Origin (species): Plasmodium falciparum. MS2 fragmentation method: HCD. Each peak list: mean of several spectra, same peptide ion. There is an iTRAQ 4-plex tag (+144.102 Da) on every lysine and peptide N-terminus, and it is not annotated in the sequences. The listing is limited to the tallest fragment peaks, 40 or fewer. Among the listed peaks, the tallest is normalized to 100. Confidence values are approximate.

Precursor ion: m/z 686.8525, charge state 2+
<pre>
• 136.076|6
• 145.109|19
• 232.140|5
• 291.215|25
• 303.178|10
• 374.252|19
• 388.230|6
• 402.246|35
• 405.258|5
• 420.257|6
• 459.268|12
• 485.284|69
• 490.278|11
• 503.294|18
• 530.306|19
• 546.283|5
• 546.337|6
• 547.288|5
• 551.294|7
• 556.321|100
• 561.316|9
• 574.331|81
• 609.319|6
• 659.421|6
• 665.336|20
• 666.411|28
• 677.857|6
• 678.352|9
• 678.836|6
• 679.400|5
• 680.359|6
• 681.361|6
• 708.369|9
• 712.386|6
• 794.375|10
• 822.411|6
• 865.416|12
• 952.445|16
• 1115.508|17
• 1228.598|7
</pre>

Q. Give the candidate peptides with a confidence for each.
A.
1. IYSAENYVNR	0.99

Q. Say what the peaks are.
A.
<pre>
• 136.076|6 immonium Y
• 145.109|19 intact tag
• 232.140|5 none
• 291.215|25 none
• 303.178|10 none
• 374.252|19 none
• 388.230|6 y(3)
• 402.246|35 none
• 405.258|5 none
• 420.257|6 none
• 459.268|12 none
• 485.284|69 none
• 490.278|11 b(3)-H2O
• 503.294|18 none
• 530.306|19 none
• 546.283|5 none
• 546.337|6 none
• 547.288|5 none
• 551.294|7 y(4)
• 556.321|100 none
• 561.316|9 b(4)-H2O
• 574.331|81 none
• 609.319|6 none
• 659.421|6 none
• 665.336|20 y(5)
• 666.411|28 none
• 677.857|6 none
• 678.352|9 none
• 678.836|6 none
• 679.400|5 none
• 680.359|6 none
• 681.361|6 none
• 708.369|9 b(5)
• 712.386|6 none
• 794.375|10 y(6)
• 822.411|6 b(6)
• 865.416|12 y(7)
• 952.445|16 y(8)
• 1115.508|17 y(9)
• 1228.598|7 none
</pre>

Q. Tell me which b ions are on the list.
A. b5 and b6.

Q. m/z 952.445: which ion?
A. The ion y(8) accounts for m/z 952.445: the last 8 residues (SAENYVNR), charge 1+.

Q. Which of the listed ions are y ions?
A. y3, y4, y5, y6, y7, y8 and y9.